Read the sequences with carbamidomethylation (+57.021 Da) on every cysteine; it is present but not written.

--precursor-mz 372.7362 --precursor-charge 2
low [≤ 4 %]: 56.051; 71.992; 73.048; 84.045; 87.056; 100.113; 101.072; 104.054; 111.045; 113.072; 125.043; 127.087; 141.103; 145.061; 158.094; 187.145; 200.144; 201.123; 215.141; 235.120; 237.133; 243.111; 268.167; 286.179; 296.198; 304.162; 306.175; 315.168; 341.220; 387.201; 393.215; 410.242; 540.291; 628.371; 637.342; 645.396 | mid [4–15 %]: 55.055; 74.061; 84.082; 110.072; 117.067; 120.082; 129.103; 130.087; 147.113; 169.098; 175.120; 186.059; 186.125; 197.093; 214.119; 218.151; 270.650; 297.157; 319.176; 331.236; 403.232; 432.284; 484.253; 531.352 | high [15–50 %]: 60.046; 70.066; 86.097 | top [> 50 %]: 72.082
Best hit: VNVTLAK 99%
Molecular formula: C33H61N9O10; Intensity explained: 58%; Bonds covered: 6 of 6; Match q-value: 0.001; Stretches of unproven order: none
Fragment assignments:
  72.082 immonium V
  74.061 immonium T
  84.082 immonium K-NH3
  86.097 immonium L/I
  87.056 immonium N
  129.103 y1-H2O
  130.087 y1-NH3
  147.113 y1
  186.125 a2
  187.145 TL-CO internal
  197.093 b2-NH3
  201.123 y2-NH3
  214.119 b2
  215.141 TL internal
  218.151 y2
  268.167 TLA-H2O internal
  286.179 TLA internal
  297.157 NVT-H2O internal
  315.168 NVT internal
  331.236 y3
  432.284 y4
  531.352 y5
  628.371 y6-NH3
  645.396 y6

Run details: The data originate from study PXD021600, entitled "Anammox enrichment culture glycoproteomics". The study's record names Candidatus Kuenenia stuttgartensis and Candidatus Brocadia sapporoensis. The sample: material: enrichment culture biomass. Digestion protease: trypsin. Recorded with HCD fragmentation (instrument: Q Exactive).